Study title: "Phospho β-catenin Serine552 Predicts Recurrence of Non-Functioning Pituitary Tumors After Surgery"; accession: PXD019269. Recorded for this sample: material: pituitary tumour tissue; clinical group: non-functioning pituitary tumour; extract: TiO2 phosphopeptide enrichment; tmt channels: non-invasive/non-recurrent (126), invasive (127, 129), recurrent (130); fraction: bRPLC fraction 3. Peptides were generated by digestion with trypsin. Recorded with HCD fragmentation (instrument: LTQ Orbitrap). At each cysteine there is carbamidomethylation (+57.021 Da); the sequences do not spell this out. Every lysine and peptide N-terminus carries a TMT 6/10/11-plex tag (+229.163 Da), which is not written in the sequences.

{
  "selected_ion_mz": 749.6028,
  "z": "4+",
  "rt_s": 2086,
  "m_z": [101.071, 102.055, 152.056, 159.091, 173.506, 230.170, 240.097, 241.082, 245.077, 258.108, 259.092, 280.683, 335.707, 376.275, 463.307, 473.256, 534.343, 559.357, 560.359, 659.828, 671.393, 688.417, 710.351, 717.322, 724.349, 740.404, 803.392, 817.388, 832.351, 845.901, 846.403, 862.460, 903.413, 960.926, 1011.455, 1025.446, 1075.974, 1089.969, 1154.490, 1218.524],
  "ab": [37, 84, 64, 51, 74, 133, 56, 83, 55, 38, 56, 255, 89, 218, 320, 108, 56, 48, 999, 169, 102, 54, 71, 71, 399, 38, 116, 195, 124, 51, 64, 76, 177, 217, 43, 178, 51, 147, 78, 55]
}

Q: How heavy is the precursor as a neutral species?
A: 2994.382 Da. Working: subtract the proton mass 1.00728 from the m/z, then multiply by 4.

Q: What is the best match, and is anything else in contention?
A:
#1 GADEDDEKEWGDDEEEQPSK, probability 0.99

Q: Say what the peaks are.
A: 560.359 y3, 724.349 b9^2+, 463.307 y2, 280.683 y3^2+, 376.275 y1, 960.926 b13^2+, 817.388 b10^2+, 1025.446 b14^2+, 903.413 b12^2+, 659.828 b8^2+, 1089.969 b15^2+, 230.170 cleaved tag, 832.351 b6, 473.256 b3, 671.393 y4-NH3, 335.707 y4-H2O^2+, 102.055 E immonium, 241.082 internal-EE-H2O, 1154.490 b16^2+, 717.322 b5, 846.403 b11^2+ 13C, 240.097 internal-EQ-H2O, 259.092 internal-EE, 1218.524 b17^2+, 245.077 internal-DE, 688.417 y4, 159.091 W immonium, 845.901 b11^2+, 258.108 internal-EQ, 101.071 Q immonium

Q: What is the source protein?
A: Spliceosome associated factor 3, U4/U6 recycling protein (SART3, Q15020), residues 624 to 643.

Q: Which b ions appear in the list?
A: b3, b5, b6, b8, b9, b10, b11, b12, b13, b14, b15, b16 and b17.